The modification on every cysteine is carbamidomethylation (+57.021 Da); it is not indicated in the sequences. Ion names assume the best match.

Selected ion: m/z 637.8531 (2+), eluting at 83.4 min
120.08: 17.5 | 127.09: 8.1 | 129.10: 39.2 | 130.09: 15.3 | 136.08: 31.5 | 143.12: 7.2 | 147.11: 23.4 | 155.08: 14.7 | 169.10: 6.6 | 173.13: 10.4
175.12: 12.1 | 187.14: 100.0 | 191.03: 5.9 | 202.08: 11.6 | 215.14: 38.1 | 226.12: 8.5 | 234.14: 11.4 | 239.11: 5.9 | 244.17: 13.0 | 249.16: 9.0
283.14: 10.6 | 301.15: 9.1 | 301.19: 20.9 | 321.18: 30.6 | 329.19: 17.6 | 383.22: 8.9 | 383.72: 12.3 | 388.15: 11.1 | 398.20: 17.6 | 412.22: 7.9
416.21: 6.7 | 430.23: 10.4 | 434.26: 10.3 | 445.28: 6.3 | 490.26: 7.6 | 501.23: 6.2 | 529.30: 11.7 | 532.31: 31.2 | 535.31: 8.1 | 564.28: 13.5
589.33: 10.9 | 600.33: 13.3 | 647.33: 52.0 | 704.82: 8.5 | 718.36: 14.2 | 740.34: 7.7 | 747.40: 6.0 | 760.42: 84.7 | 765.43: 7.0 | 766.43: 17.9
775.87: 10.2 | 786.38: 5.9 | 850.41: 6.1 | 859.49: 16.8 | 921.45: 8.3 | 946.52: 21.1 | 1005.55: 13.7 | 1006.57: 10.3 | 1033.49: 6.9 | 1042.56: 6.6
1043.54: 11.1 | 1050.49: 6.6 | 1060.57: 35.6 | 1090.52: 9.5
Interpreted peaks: 147.11 = y1 +K | 445.28 = y4 +NAI | 532.31 = y5 +S | 647.33 = y6 +N[Deamidated] | 760.42 = y7 +L | 859.49 = y8 +V | 946.52 = y9 +S | 1060.57 = y10 +N | 215.14 = b2 +TL | 416.21 = b4 +NS | 129.10 = y1-18 | 130.09 = y1-17 | 1042.56 = y10-18 | 1043.54 = y10-17 | 398.20 = b4-18 | 187.14 = a2 | 301.19 = a3 | 202.08 = internal NS | 283.14 = internal NSV-18 | 301.15 = internal NSV | 388.15 = internal N[Deamidated]SNA
Possible sequences:
1. TLNSVLN[Deamidated]SNAIK (confidence 99%)
Elemental formula: C54H95N15O20
Calculated monoisotopic mass: 1273.6878 Da
Mass error: +3.0 ppm
Source protein: Dickkopf-related protein 1 (DKK1, O94907)
Protein positions: 32-43
Species: Homo sapiens
Residues whose order the peaks leave open: T1-L2, N9-I11

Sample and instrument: Derived from Homo sapiens. Sample details: material: conditioned medium (secretome); treatment: hypoxia (1% oxygen); time: 24 h; medium: serum-free DMEM; method: SILAC (heavy R10/K8 and light R0/K0, mixed 1:1); silac mix: bone tropic heavy, parental light. Ions fragmented via HCD.